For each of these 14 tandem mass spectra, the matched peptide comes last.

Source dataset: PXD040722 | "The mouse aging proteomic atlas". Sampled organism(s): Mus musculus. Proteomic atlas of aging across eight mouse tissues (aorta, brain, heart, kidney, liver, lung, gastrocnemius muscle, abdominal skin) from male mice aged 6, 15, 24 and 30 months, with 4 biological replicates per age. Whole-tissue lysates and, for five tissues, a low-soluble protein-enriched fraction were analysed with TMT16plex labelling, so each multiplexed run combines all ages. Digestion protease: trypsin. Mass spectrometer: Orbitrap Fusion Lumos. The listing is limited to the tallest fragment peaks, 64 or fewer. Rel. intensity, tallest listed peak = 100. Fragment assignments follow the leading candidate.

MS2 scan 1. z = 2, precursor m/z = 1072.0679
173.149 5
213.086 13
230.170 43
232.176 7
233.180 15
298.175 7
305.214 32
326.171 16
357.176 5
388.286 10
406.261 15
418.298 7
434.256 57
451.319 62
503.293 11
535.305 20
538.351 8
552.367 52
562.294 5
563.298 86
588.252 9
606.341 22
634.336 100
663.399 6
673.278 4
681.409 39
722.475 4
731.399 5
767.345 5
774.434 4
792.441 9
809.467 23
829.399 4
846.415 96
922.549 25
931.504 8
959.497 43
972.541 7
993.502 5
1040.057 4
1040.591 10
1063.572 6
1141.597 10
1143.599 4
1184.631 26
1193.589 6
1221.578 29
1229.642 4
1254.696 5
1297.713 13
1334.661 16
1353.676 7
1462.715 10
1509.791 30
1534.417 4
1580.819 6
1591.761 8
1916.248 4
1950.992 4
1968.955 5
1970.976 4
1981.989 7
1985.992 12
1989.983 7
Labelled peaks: 451.32 is y1 +K[+304.2071], 552.37 is y2 +T, 681.41 is y3 +E, 809.47 is y4 +Q, 922.55 is y5 +L, 1184.63 is y7 +LC[+45.9877], 1297.71 is y8 +I, 1509.79 is y10 +PD, 1580.82 is y11 +A, 434.26 is b1 +[+304.2071]-E, 563.30 is b2 +E, 634.34 is b3 +A, 846.42 is b5 +PD, 959.50 is b6 +I, 1221.58 is b8 +LC[+45.9877], 1334.66 is b9 +L, 1462.72 is b10 +Q, 1591.76 is b11 +E, 663.40 is y3-H2O, 792.44 is y4-NH3, 406.26 is a1, 535.31 is a2, 606.34 is a3, 931.50 is a6, 1193.59 is a8, 213.09 is internal PD, 326.17 is internal PDI, 588.25 is internal PDILC[+45.9877], 305.21 is tag ion
Proposed peptide: [+304.2071]-EEAPDILC[+45.9877]LQETK[+304.2071] - highly likely, 90%

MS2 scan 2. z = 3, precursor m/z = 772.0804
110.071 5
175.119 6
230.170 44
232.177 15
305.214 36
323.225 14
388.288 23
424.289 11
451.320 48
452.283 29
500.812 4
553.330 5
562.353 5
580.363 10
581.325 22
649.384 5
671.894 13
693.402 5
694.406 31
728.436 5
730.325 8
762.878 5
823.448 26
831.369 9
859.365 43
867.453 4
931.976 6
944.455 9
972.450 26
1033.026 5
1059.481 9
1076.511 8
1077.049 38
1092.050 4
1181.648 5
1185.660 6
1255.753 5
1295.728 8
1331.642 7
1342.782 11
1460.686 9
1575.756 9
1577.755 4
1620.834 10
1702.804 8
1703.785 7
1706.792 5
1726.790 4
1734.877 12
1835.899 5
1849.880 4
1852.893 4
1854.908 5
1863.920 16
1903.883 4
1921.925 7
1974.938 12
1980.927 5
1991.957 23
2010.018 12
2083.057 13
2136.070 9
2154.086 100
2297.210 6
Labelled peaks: 451.32 is y1 +K[+304.2071], 580.36 is y2 +E, 694.41 is y3 +N, 823.45 is y4 +E, 1255.75 is y5 +K[+304.2071], 1342.78 is y6 +S, 671.89 is y6²⁺, 728.44 is y7²⁺ +I, 867.45 is y9²⁺ +C[+45.9877]E, 931.98 is y10²⁺ +E, 452.28 is b1 +[+304.2071]-F, 581.33 is b2 +E, 730.33 is b3 +C[+45.9877], 859.37 is b4 +E, 972.45 is b5 +I, 1059.48 is b6 +S, 1620.83 is b8 +K[+304.2071]E, 1734.88 is b9 +N, 1863.92 is b10 +E, 562.35 is y2-H2O, 424.29 is a1, 553.33 is a2, 831.37 is a4, 944.46 is a5, 649.38 is internal SK[+304.2071]E, 305.21 is tag ion
Proposed peptide: [+304.2071]-FEC[+45.9877]EISK[+304.2071]ENEK[+304.2071] - highly likely, 90%

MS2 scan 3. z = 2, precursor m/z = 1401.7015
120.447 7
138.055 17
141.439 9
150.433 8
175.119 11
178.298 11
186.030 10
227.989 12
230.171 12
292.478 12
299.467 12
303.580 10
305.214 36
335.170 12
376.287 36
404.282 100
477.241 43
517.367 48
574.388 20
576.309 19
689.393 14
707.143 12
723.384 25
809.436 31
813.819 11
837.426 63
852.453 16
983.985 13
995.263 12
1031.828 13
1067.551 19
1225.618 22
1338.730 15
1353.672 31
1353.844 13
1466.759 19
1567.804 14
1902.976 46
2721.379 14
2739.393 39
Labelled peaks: 175.12 is y1 +R, 477.24 is y5, 576.31 is y6 +V, 689.39 is y7 +L, 852.45 is y8 +Y, 1067.55 is y10 +NT, 1225.62 is y12 +GT, 1353.67 is y13 +Q, 1466.76 is y14 +L, 1567.80 is y15 +T, 404.28 is b1 +[+304.2071]-V, 517.37 is b2 +L, 574.39 is b3 +G, 723.38 is b4 +C[+45.9877], 837.43 is b5 +N, 376.29 is a1, 809.44 is a5, 305.21 is tag ion
Proposed peptide: [+304.2071]-VLGC[+45.9877]NPGPM[+15.9949]TLQGTNTYLVGTGSR - highly likely, 90%

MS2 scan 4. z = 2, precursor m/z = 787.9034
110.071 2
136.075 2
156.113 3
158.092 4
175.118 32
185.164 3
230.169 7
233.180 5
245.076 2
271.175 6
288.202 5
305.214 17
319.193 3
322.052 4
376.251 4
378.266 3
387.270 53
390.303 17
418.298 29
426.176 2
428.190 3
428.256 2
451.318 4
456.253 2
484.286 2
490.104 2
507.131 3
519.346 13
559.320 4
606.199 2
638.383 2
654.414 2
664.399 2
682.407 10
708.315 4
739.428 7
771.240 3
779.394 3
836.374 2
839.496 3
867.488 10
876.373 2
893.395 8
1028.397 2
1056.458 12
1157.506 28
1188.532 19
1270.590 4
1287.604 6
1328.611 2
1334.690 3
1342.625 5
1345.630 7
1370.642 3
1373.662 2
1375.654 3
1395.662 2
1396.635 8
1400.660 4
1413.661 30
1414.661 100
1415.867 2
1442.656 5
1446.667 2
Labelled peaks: 175.12 is y1 +R, 288.20 is y2 +L, 387.27 is y3 +V, 559.32 is y5 +GD, 708.32 is y6 +C[+45.9877], 836.37 is y7 +Q, 893.40 is y8 +G, 1056.46 is y9 +Y, 1157.51 is y10 +T, 418.30 is b1 +[+304.2071]-I, 519.35 is b2 +T, 682.41 is b3 +Y, 739.43 is b4 +G, 867.49 is b5 +Q, 1188.53 is b8 +C[+45.9877]GD, 1287.60 is b9 +V, 158.09 is y1-NH3, 271.18 is y2-NH3, 484.29 is y4-H2O, 876.37 is y8-NH3, 664.40 is b3-H2O, 390.30 is a1, 654.41 is a3, 839.50 is a5, 779.39 is p-NH3²⁺, 322.05 is internal C[+45.9877]GD, 136.08 is immonium Y, 305.21 is tag ion
Proposed peptide: [+304.2071]-ITYGQC[+45.9877]GDVLR - highly likely, 90%

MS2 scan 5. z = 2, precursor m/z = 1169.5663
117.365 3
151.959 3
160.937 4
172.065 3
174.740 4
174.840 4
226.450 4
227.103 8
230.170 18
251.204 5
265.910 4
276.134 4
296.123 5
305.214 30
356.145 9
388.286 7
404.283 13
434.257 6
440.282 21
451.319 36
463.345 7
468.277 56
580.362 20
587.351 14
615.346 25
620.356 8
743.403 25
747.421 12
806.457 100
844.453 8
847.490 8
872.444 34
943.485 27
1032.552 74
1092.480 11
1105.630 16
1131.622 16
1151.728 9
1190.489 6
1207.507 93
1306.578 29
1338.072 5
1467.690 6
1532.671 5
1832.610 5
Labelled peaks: 451.32 is y1 +K[+304.2071], 580.36 is y2 +E, 806.46 is y4 +PE, 1032.55 is y6 +PE, 1131.62 is y7 +V, 468.28 is b1 +[+304.2071]-Y, 615.35 is b2 +F, 743.40 is b3 +Q, 872.44 is b4 +E, 943.49 is b5 +A, 1092.48 is b6 +C[+45.9877], 1207.51 is b7 +D, 1306.58 is b8 +V, 1532.67 is b10 +PE, 1190.49 is b7-NH3, 440.28 is a1, 587.35 is a2, 844.45 is a4, 227.10 is internal PE, 276.13 is internal FQ, 356.15 is internal EPE, 305.21 is tag ion
Proposed peptide: [+304.2071]-YFQEAC[+45.9877]DVPEPEEK[+304.2071] - highly likely, 90%

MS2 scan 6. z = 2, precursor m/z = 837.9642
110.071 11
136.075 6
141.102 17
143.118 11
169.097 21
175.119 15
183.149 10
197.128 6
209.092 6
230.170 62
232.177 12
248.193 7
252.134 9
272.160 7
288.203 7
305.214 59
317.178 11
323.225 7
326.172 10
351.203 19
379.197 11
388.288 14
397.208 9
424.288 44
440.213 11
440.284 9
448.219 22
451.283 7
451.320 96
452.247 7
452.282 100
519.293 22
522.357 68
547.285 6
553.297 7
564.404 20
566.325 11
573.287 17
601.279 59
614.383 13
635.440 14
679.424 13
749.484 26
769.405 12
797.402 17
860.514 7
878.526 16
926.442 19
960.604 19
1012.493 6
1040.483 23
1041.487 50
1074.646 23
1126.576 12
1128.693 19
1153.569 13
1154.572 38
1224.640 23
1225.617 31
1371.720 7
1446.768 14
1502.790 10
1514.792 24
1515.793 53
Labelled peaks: 451.32 is y1 +K[+304.2071], 522.36 is y2 +A, 635.44 is y3 +I, 749.48 is y4 +N, 878.53 is y5 +E, 1074.65 is y7 +PV, 452.28 is b1 +[+304.2071]-F, 601.28 is b2 +C[+45.9877], 797.40 is b4 +PV, 926.44 is b5 +E, 1040.48 is b6 +N, 1153.57 is b7 +I, 860.51 is y5-H2O, 424.29 is a1, 573.29 is a2, 769.41 is a4, 1012.49 is a6, 326.17 is internal PVE, 440.21 is internal PVEN, 553.30 is internal PVENI, 305.21 is tag ion
Proposed peptide: [+304.2071]-FC[+45.9877]PVENIAK[+304.2071] - highly likely, 90%

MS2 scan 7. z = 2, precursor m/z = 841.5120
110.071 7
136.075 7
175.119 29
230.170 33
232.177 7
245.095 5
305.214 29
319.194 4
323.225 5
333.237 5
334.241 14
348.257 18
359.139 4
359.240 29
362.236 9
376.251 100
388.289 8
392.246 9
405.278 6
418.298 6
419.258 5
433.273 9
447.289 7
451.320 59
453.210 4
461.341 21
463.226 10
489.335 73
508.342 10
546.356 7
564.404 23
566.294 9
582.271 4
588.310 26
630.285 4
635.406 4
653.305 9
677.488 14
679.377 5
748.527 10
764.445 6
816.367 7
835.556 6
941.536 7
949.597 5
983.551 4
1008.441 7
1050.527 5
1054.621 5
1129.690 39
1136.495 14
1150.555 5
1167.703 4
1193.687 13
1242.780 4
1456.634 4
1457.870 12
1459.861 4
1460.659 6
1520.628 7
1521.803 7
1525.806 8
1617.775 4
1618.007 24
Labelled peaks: 451.32 is y1 +K[TMTpro], 564.40 is y2 +I, 677.49 is y3 +L, 748.53 is y4 +A, 835.56 is y5 +S, 949.60 is y6 +N, 1193.69 is y8 +PM[Oxidation], 376.25 is b1 +[TMTpro]-A, 489.34 is b2 +I, 1129.69 is y8-CH4SO, 1242.78 is y9-CH4SO, 941.54 is b7-CH4SO, 1054.62 is b8-CH4SO, 1167.70 is b9-CH4SO, 348.26 is a1, 461.34 is a2, 245.10 is internal PM[Oxidation], 359.14 is internal PM[Oxidation]N, 305.21 is tag ion
Proposed peptide: [TMTpro]-AIPM[Oxidation]NSALIK[TMTpro] - almost certain, 99%
Mass error: +0.1 ppm; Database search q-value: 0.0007

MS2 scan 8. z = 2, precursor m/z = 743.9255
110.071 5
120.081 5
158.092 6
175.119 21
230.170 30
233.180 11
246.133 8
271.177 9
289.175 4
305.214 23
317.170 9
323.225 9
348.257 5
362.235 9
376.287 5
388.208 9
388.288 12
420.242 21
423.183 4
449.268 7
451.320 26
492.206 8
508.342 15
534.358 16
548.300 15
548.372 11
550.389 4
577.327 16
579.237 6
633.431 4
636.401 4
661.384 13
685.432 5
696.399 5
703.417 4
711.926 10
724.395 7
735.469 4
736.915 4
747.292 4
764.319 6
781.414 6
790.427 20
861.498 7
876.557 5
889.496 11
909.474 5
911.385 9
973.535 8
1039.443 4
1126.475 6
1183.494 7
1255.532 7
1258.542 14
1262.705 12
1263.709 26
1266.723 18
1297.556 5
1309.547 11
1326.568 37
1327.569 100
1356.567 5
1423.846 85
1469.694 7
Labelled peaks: 451.32 is y1 +K[TMTpro], 420.24 is b1 +[TMTpro]-D, 548.30 is b2 +Q, 661.38 is b3 +I, 790.43 is b4 +E, 889.50 is b5 +V, 534.36 is y2-CH4SO, 633.43 is y3-CH4SO, 861.50 is a5, 711.93 is p-CH4SO²⁺, 305.21 is tag ion
Proposed peptide: [TMTpro]-DQIEVM[Oxidation]K[TMTpro] - highly likely, 90%
Mass error: +0.4 ppm; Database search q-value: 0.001

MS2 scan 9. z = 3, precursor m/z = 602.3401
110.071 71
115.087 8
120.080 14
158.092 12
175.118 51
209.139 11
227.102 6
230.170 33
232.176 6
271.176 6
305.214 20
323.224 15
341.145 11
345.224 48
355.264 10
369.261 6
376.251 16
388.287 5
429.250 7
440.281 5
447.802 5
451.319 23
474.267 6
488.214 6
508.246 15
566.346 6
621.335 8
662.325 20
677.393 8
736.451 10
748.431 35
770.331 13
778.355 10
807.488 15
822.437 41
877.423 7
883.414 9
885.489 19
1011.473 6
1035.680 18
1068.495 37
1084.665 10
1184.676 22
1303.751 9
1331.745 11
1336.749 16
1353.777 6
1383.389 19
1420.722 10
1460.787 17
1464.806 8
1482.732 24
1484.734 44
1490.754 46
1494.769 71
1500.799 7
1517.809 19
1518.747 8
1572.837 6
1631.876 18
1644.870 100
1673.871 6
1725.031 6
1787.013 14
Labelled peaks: 175.12 is y1 +R, 345.22 is y3 +GL, 474.27 is y4 +E, 621.34 is y5 +F, 770.33 is y6 +C[+45.9877], 883.41 is y7 +L, 1011.47 is y8 +Q, 1068.50 is y9 +G, 369.26 is b1²⁺ +[+304.2071]-K[+304.2071], 1035.68 is b4 +GQL, 1184.68 is b5 +C[+45.9877], 1331.75 is b6 +F, 1460.79 is b7 +E, 1517.81 is b8 +G, 158.09 is y1-NH3, 271.18 is y2-NH3, 1303.75 is a6, 120.08 is immonium F, 305.21 is tag ion
Proposed peptide: [+304.2071]-K[+304.2071]GQLC[+45.9877]FEGLR - highly likely, 90%

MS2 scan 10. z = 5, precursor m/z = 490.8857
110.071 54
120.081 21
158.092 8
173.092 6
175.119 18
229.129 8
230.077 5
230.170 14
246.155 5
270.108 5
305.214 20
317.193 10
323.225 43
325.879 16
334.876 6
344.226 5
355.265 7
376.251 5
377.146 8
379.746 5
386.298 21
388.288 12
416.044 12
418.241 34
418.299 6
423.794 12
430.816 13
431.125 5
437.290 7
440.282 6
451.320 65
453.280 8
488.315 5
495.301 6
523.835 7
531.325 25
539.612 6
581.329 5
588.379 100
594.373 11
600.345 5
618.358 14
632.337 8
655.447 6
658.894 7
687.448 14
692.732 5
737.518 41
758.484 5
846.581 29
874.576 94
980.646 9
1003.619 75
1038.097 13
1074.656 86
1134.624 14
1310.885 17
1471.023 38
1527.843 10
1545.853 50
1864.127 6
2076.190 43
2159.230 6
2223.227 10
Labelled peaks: 451.32 is y1 +K[TMTpro], 588.38 is y2 +H, 687.45 is y3 +V, 344.23 is y3²⁺, 758.48 is y4 +A, 379.75 is y4²⁺, 453.28 is y5²⁺ +F, 1134.62 is y7 +ND, 632.34 is y8²⁺ +E, 737.52 is b1 +[TMTpro]-K[TMTpro], 874.58 is b2 +H, 1003.62 is b3 +E, 1074.66 is b4 +A, 594.37 is b5²⁺ +L, 658.89 is b6²⁺ +E, 1545.85 is b8 +ND, 1527.84 is b8-H2O, 846.58 is a2, 230.08 is internal ND, 377.15 is internal NDF, 110.07 is immonium H, 120.08 is immonium F, 305.21 is tag ion
Proposed peptide: [TMTpro]-K[TMTpro]HEALENDFAVHK[TMTpro] - almost certain, 99%
Mass error: +0.9 ppm; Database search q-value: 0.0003

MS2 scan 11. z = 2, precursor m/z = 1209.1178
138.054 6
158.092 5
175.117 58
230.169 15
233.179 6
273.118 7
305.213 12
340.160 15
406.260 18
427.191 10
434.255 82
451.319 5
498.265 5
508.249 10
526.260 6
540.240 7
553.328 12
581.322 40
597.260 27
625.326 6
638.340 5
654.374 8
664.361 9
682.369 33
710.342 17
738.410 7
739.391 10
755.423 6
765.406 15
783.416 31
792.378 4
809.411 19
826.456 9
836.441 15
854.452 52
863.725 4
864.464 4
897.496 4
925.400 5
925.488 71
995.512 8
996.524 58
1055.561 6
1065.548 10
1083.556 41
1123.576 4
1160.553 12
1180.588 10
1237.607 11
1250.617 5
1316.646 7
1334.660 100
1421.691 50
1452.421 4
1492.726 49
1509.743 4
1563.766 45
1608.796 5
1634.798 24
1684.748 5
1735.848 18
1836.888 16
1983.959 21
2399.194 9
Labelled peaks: 175.12 is y1 +R, 540.24 is y4 +SYD, 597.26 is y5 +G, 710.34 is y6 +L, 809.41 is y7 +V, 995.51 is y9 +SV, 1123.58 is y10 +Q, 1180.59 is y11 +G, 1237.61 is y12 +G, 1334.66 is y13 +P, 1421.69 is y14 +S, 1492.73 is y15 +A, 1563.77 is y16 +A, 1634.80 is y17 +A, 1735.85 is y18 +T, 1836.89 is y19 +T, 1983.96 is y20 +F, 434.26 is b1 +[TMTpro]-E, 581.32 is b2 +F, 682.37 is b3 +T, 783.42 is b4 +T, 854.45 is b5 +A, 925.49 is b6 +A, 996.52 is b7 +A, 1083.56 is b8 +S, 1509.74 is b13, 1608.80 is b14 +V, 158.09 is y1-NH3, 273.12 is y2-NH3, 792.38 is y7-NH3, 1316.65 is y13-H2O, 664.36 is b3-H2O, 765.41 is b4-H2O, 836.44 is b5-H2O, 1065.55 is b8-H2O, 406.26 is a1, 553.33 is a2, 654.37 is a3, 755.42 is a4, 826.46 is a5, 897.50 is a6, 1055.56 is a8, 340.16 is internal PGGQ, 427.19 is internal PGGQS, 526.26 is internal PGGQSV, 305.21 is tag ion
Proposed peptide: [TMTpro]-EFTTAAASPGGQSVVLGSYDR - almost certain, 99%
Mass error: +0.6 ppm; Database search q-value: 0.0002

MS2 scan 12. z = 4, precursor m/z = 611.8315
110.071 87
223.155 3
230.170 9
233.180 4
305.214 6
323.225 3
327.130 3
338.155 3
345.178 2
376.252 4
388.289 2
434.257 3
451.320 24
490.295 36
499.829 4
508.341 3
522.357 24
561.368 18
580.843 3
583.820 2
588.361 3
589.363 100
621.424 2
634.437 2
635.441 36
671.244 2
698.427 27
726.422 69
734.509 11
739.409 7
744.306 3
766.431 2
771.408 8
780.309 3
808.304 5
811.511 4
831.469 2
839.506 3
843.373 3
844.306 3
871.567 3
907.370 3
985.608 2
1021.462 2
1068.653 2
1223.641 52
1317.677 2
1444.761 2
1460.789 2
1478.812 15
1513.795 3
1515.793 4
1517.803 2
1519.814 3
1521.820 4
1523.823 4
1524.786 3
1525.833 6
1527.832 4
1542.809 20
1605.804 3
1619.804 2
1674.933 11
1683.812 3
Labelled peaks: 451.32 is y1 +K[TMTpro], 522.36 is y2 +A, 635.44 is y3 +L, 734.51 is y4 +V, 871.57 is y5 +H, 985.61 is y6 +N, 1605.80 is y11, 376.25 is b1 +[TMTpro]-A, 490.30 is b2 +N, 589.36 is b3 +V, 726.42 is b4 +H, 839.51 is b5 +I, 1068.65 is y7-CH4SO, 1444.76 is y10-CH4SO, 561.37 is a3, 698.43 is a4, 811.51 is a5, 327.13 is internal PND, 110.07 is immonium H, 305.21 is tag ion
Proposed peptide: [TMTpro]-ANVHIPNDM[Oxidation]M[Oxidation]NHVLAK[TMTpro] - almost certain, 99%
Mass error: +0.3 ppm; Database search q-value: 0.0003

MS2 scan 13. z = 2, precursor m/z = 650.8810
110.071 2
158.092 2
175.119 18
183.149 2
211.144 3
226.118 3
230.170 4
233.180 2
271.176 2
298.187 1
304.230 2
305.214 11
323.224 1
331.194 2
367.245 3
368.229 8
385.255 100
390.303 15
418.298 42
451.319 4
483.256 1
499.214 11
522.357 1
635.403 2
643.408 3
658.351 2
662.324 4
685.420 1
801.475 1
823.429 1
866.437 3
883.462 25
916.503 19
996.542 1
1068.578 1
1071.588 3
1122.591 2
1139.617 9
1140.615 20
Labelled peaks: 175.12 is y1 +R, 385.26 is y3 +PL, 658.35 is y6 +GTD, 883.46 is y8 +PQ, 418.30 is b1 +[TMTpro]-L, 643.41 is b3 +PQ, 801.48 is b5 +GT, 916.50 is b6 +D, 158.09 is y1-NH3, 271.18 is y2-NH3, 367.25 is y3-H2O, 368.23 is y3-NH3, 483.26 is y4-NH3, 866.44 is y8-NH3, 390.30 is a1, 183.15 is internal PL-CO, 211.14 is internal PL, 226.12 is internal PQ, 499.21 is internal PQGTD, 305.21 is tag ion
Proposed peptide: [TMTpro]-LPQGTDPLR - almost certain, 99%
Mass error: +0.2 ppm; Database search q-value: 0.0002

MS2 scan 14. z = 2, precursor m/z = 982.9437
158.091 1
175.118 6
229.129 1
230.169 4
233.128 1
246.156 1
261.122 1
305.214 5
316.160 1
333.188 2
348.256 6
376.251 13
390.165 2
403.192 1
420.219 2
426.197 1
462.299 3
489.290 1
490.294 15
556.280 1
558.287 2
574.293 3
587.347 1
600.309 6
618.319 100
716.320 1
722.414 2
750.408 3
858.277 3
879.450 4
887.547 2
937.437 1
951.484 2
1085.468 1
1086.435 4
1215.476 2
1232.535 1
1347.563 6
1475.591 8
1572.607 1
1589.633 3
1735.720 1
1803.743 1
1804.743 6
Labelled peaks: 175.12 is y1 +R, 246.16 is y2 +A, 333.19 is y3 +S, 420.22 is y4 +S, 618.32 is y6 +PT, 937.44 is y9 +GFD, 1086.44 is y10 +C[+45.9877], 1215.48 is y11 +E, 1475.59 is y13 +PY, 1589.63 is y14 +N, 376.25 is b1 +[+304.2071]-A, 490.29 is b2 +N, 587.35 is b3 +P, 750.41 is b4 +Y, 879.45 is b5 +E, 1085.47 is b7 +C[+45.9877]G, 1232.54 is b8 +F, 1347.56 is b9 +D, 158.09 is y1-NH3, 229.13 is y2-NH3, 316.16 is y3-NH3, 403.19 is y4-NH3, 600.31 is y6-H2O, 716.32 is y7-NH3, 1572.61 is y14-NH3, 348.26 is a1, 462.30 is a2, 722.41 is a4, 233.13 is internal PY-CO, 261.12 is internal PY, 390.17 is internal PYE, 305.21 is tag ion
Proposed peptide: [+304.2071]-ANPYEC[+45.9877]GFDPTSSAR - highly likely, 90%